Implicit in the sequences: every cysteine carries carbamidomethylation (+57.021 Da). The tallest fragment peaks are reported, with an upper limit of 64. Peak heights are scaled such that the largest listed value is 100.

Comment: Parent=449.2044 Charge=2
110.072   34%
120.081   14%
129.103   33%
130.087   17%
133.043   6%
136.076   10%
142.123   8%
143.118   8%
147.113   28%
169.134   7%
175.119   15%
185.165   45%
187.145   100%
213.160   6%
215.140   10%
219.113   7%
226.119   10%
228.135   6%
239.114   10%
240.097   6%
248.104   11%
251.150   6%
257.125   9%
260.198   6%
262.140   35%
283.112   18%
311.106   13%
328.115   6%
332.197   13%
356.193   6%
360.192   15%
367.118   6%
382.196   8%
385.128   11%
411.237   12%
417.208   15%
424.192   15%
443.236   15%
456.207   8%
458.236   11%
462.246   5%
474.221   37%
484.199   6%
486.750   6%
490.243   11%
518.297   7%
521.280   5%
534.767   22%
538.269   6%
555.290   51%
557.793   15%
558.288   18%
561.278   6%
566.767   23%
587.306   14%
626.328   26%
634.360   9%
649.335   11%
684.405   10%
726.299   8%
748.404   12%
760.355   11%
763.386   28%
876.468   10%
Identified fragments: 474.221 y4; 262.140 y2; 129.103 y1-18; 147.113 y1; 283.112 a2; 130.087 y1-17; 360.192 b3-64; 417.208 precursor-64^2+; 424.192 b3; 587.306 y5; 311.106 b2; 136.076 Y immonium; 456.207 y4-18
Best candidate: M[+15.9949]YLPDDK (secure)
Mods: oxidation on M1
Molecular formula: C39H60N8O14S
Theoretical neutral mass: 896.3950 Da
Precursor error: -0.8 ppm
Share of listed intensity explained: 26%
Taxon: Danio rerio
Further peaks fit a co-eluting peptide: LVQQIHAPPGER (3+), giving 175.119 y1; 213.160 b2; 458.236 y4; 555.290 y5; 626.328 y6; 763.386 y7; 876.468 y8

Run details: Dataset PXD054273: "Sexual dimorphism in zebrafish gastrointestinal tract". The sample under study is from Danio rerio. Sample details: material: gastrointestinal tract. Cleaved with trypsin. Data were collected with HCD fragmentation on Q Exactive HF.